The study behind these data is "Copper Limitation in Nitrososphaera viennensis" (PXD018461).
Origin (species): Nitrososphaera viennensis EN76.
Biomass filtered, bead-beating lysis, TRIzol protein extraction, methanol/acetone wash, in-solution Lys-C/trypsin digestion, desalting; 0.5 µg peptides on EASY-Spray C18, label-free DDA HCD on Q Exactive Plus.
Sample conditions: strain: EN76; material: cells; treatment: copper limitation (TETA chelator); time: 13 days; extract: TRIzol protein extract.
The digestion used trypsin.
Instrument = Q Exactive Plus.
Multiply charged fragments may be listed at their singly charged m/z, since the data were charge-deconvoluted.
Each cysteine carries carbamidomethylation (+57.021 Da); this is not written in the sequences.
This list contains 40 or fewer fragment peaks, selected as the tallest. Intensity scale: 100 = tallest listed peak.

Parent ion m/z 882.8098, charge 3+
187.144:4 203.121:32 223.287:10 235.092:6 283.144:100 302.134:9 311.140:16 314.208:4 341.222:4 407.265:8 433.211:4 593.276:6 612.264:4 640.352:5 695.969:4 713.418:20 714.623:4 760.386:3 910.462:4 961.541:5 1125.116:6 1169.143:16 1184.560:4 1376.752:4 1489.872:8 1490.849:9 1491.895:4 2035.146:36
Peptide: FYSDVLGFEVIEEEKNKLVFLK (90%)
Mods: none
Calculated mass: 2645.3993 Da
Mass error: +3.1 ppm
Bond coverage: 7 of 21
Protein match: Putative glyoxalase/bleomycin resistance protein/dioxygenase (NVIE_004470, A0A060HN41)
Location: 25-46
Protein's organism: Nitrososphaera viennensis
Neutral mass: 2645.408 Da
Residues whose order the peaks leave open: F1-Y2, D4-V5, G7-V10, E12-V19, F20-K22
Labelled peaks: 283.144 a2; 302.134 int(SDV); 311.140 b2; 407.265 y3; 433.211 int(GFEV); 612.264 b5; 961.541 y16++; 1125.116 y19++; 1376.752 y11; 1489.872 y12; 2035.146 y17